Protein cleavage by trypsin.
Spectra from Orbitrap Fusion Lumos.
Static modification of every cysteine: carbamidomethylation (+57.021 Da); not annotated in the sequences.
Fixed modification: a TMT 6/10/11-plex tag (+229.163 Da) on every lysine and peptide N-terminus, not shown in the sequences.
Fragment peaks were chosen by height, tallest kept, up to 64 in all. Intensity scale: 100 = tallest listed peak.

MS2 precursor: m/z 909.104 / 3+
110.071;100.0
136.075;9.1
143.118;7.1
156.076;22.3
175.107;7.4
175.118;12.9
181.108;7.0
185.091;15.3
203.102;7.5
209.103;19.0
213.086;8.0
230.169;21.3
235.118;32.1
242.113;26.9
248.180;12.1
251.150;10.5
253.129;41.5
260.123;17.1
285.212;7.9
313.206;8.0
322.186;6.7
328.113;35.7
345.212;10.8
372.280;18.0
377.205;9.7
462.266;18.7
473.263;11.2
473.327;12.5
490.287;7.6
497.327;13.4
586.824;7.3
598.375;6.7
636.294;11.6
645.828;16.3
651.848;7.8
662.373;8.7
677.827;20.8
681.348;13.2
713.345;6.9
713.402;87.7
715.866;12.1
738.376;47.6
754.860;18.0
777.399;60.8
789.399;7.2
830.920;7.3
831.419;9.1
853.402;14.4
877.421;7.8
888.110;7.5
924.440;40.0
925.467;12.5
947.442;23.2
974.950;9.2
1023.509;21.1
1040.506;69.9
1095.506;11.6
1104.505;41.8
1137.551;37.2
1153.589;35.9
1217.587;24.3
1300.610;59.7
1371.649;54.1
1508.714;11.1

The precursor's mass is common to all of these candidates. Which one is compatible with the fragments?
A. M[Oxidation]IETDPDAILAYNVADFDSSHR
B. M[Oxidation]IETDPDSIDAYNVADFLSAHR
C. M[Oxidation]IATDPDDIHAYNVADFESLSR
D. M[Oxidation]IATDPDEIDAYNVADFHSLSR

C, namely M[Oxidation]IATDPDDIHAYNVADFESLSR. Looking at matched b and y ions, we get 3 for A, 3 for B, 20 for C and 7 for D.

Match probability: 0.99
Marked peaks:
- imm. H, 110.071
- imm. Y, 136.075
- y1, 175.118
- int HA-CO, 181.108
- int DP-CO, 185.091
- int HA, 209.103
- int DP, 213.086
- cleaved tag, 230.169
- int IH, 251.150
- int IHA, 322.186
- int DPD, 328.113
- b1, 377.205
- y4, 462.266
- b2, 490.287
- b3-CH4SO, 497.327
- b4-CH4SO, 598.375
- b4, 662.373
- b10^2+, 677.827
- b11^2+, 713.345
- b5-CH4SO, 713.402
- y6, 738.376
- y13^2+, 754.860
- b5, 777.399
- y7, 853.402
- y8, 924.440
- y17^2+, 974.950
- y9, 1023.509
- b8-CH4SO, 1040.506
- b8, 1104.505
- y10, 1137.551
- b9-CH4SO, 1153.589
- b9, 1217.587
- y11, 1300.610
- y12, 1371.649
- y13, 1508.714